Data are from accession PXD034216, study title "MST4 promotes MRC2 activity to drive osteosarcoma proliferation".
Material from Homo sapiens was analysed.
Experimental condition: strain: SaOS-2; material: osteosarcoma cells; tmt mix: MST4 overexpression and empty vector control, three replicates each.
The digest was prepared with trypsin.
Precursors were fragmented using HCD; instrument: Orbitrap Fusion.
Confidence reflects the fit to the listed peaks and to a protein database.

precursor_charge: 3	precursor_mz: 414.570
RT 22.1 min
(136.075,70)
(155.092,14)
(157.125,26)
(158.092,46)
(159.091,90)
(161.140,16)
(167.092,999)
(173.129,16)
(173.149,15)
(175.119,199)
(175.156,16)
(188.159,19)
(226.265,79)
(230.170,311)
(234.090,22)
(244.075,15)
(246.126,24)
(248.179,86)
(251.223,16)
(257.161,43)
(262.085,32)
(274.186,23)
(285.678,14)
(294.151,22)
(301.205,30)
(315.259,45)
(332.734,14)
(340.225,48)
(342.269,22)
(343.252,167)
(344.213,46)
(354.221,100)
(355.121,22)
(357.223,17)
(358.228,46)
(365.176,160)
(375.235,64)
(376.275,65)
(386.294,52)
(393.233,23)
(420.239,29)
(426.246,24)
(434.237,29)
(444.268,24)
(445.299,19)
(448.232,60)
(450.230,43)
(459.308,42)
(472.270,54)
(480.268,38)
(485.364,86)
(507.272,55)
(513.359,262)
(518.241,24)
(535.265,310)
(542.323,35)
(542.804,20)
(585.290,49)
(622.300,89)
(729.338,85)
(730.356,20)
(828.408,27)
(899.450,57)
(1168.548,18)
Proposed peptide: (+229.16)-IAVH(+57.02)C(+57.02)TVR, probability 90%
PTMs: a TMT 6/10/11-plex tag on the N-terminus, carbamidomethylation on H4 and carbamidomethylation on C5 | Elemental formula: C50[13C]4H93N16[15N]O14S | Calculated monoisotopic mass: 1240.6913 Da | Bonds covered: 7 of 7 | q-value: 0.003 | Protein's organism: Homo sapiens | Precursor neutral mass: 1240.688 Da | Order taken from the database: none
Matched peaks: 175.119 is y1 +R; 274.186 is y2 +V; 375.235 is y3 +T; 535.265 is y4 +C(+57.02); 729.338 is y5 +H(+57.02); 365.176 is y5^2; 828.408 is y6 +V; 899.450 is y7 +A; 450.230 is y7^2; 343.252 is b1 +(+229.16)-I; 513.359 is b3 +AV; 354.221 is b4^2 +H(+57.02); 434.237 is b5^2 +C(+57.02); 158.092 is y1-NH3; 257.161 is y2-NH3; 357.223 is y3-H2O; 518.241 is y4-NH3; 315.259 is a1; 386.294 is a2; 485.364 is a3; 230.170 is tag ion